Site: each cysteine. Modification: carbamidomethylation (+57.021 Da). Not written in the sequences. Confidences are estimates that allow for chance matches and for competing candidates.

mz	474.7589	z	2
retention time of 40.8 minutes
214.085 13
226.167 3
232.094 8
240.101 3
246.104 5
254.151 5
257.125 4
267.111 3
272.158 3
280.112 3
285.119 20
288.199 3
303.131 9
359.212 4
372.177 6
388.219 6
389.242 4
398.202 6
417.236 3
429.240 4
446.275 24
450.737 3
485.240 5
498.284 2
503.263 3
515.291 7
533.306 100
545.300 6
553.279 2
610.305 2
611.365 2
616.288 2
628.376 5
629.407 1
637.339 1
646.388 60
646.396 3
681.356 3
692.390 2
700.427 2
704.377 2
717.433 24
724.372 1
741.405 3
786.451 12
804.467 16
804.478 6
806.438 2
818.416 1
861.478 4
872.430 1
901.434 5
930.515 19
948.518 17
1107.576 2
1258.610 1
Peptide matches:
1. SGSALSGTLR	99%
Modified residues: none; Formula: C38H69N13O15; Precursor mass error: -0.4 ppm; Intensity explained: 73%; Bond coverage: 7 of 9; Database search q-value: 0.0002; Measured neutral mass: 947.503 Da; Order not shown by the fragments: G7-T8, L9-R10
Fragment ions: {"b3-18": 214.085, "b3": 232.094, "b4-18": 285.119, "y2": 288.199, "b4": 303.131, "y7(2+)": 359.212, "b5-18": 398.202, "y4-17": 429.240, "y4": 446.275, "b6-18": 485.240, "y5-18": 515.291, "y5": 533.306, "y6-18": 628.376, "y6": 646.388, "y7": 717.433, "y8-18": 786.451, "y8": 804.467, "y9": 861.478, "precursor": 948.518}

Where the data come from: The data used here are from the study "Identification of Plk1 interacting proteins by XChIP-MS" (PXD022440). Sampled organism(s): Xenopus laevis. The study asks which chromatin-bound and nuclear proteins interact with Polo-like kinase 1 during unperturbed DNA replication in Xenopus egg extracts. Sperm nuclei replicated in extract for 15 or 60 minutes were cross-linked, their chromatin was sheared, and it was immunoprecipitated with anti-Plk1 or pre-immune control serum before shotgun proteomics. Formaldehyde cross-linked nuclei, sonication, immunoprecipitation with anti-Plk1 or pre-immune serum on protein A Sepharose, short SDS-PAGE, in-gel trypsin digestion; nanoRSLC C18 75 cm, 180 min gradient, TripleTOF 4600, DDA top 20 CID. Experimental condition: material: chromatin immunoprecipitate from sperm nuclei replicated in egg extract; extract: formaldehyde cross-linked chromatin immunoprecipitation, in-gel tryptic digest. The enzyme used for digestion was trypsin. Mass spectrometer used: TripleTOF 4600.